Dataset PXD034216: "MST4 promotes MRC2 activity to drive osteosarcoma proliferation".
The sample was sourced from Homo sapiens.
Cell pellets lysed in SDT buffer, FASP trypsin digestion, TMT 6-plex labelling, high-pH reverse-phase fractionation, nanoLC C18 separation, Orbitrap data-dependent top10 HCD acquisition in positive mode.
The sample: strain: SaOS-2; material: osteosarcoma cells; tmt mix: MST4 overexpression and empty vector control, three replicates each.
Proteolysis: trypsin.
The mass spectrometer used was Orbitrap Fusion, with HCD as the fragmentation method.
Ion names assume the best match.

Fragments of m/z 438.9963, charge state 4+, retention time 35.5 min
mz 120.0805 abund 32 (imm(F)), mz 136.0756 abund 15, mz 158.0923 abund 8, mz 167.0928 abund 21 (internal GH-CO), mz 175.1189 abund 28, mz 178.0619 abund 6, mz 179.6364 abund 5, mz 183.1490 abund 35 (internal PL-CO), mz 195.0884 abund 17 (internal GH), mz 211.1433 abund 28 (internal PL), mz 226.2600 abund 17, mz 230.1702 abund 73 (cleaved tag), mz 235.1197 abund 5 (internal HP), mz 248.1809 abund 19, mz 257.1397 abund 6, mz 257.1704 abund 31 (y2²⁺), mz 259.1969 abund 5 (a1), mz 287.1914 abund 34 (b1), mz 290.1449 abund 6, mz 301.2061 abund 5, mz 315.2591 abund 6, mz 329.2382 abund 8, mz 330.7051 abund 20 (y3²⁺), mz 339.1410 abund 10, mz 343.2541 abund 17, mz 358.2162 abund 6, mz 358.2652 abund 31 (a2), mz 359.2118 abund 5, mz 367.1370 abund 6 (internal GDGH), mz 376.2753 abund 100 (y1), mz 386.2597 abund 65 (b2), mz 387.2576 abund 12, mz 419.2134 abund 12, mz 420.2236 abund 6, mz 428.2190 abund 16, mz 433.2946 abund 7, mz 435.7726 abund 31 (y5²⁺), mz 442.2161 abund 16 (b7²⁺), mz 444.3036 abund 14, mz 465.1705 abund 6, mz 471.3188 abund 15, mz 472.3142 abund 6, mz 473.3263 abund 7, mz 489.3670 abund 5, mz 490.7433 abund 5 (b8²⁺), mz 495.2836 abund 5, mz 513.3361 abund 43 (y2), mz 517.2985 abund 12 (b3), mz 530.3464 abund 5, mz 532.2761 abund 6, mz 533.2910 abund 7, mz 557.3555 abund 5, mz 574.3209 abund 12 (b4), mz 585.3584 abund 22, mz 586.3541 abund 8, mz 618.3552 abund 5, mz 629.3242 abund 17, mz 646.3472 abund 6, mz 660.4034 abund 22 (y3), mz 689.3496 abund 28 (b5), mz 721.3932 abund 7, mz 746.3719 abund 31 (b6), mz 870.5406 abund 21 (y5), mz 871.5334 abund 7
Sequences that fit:
* [TMT6plex]-GVMGDGHPLFHK[TMT6plex] (almost certain, 99%)
PTMs: a TMT 6/10/11-plex tag on the N-terminus and a TMT 6/10/11-plex tag on K12 | Formula: C74[13C]8H127N19[15N]2O19S | Backbone bonds with an ion: 11 of 11 | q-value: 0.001 | Protein match: Chromodomain-helicase-DNA-binding protein 8 (CHD8, Q9HCK8) | Location: 2274-2285 | Order taken from the database: none